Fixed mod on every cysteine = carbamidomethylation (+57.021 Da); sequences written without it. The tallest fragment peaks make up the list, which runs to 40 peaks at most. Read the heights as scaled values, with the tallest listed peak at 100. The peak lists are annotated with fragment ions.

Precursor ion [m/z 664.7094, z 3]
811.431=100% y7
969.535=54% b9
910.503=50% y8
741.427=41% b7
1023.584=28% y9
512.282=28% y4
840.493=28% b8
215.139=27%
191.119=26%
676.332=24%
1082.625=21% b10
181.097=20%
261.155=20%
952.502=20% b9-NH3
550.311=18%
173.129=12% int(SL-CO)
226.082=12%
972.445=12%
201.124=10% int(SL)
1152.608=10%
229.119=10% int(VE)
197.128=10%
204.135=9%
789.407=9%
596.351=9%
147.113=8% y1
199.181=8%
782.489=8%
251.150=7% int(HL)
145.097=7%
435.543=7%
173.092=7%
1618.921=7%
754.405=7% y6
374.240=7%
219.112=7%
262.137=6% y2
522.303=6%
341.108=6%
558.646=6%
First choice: KIQSLNGVEIVGLEHLDK
Confidence: 99%
PTMs: none; Calculated mass: 1991.1051 Da; Precursor mass error: +0.6 ppm; Intensity explained: 61%; Measured neutral mass: 1991.106 Da; Order not shown by the fragments: K1-G7, L13-E14, H15-L16

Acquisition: Proteolytic enzyme: trypsin.